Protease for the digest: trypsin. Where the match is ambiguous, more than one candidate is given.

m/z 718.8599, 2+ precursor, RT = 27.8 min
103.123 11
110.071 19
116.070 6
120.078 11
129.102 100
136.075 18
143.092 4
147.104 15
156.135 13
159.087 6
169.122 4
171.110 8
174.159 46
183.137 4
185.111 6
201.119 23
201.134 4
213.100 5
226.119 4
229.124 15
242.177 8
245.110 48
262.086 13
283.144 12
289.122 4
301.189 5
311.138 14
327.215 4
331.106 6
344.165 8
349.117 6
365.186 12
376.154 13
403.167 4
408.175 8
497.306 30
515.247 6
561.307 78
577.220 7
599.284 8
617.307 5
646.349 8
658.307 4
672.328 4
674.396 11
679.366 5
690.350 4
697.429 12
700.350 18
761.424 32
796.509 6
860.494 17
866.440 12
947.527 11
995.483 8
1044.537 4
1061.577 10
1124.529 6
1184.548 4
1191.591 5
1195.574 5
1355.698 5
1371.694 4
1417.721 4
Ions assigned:
365.186 y3
561.307 y5
674.396 y6
761.424 y7
860.494 y8
947.527 y9
1061.577 y10
376.154 b3
129.102 y1-H2O
301.189 y3-CH4SO
497.306 y5-CH4SO
697.429 y7-CH4SO
1044.537 y10-NH3
331.106 internal-M[Oxidation]NS-H2O
344.165 internal-PVM[Oxidation]
349.117 internal-M[Oxidation]NS
Best match: DIM[Oxidation]NSVSIPVM[Oxidation]AK [99%]
Chemical formula: C60H105N15O21S2
Calculated mass: 1435.7051 Da
Mass error: +0.1 ppm
Matched intensity: 43%
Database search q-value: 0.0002
Precursor neutral mass: 1435.705 Da
Residues whose order the peaks leave open: D1-M3, P9-V10, M11-K13